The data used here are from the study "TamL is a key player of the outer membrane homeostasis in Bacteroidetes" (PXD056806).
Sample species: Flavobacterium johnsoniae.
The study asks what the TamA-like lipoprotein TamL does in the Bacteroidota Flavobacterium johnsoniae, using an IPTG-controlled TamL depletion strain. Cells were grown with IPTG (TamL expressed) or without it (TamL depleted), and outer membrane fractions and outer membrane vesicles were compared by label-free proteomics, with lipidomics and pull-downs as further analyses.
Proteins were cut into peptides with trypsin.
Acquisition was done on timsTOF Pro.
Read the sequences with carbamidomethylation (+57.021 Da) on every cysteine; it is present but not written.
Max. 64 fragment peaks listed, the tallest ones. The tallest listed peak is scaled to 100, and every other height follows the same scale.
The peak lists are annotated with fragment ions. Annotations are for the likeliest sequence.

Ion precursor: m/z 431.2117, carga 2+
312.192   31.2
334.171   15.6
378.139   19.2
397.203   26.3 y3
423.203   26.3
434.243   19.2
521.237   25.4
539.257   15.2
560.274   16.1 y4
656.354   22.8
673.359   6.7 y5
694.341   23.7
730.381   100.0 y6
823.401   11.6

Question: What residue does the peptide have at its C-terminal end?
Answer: The residue is lysine (K).

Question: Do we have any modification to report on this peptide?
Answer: No, there is none to report.

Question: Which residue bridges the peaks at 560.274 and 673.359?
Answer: Here the gap is 113.085, a match for leucine or isoleucine (L/I) with its residue mass of 113.084.

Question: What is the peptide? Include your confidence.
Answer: MGLYSYK (0.99)

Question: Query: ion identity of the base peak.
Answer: That peak, m/z 730.381, is y6: the last 6 residues (GLYSYK), charge 1+.

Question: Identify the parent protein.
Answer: Na+/proline symporter (SAMN05444388_102380, A0A1M5J4D0), residues 115 to 121.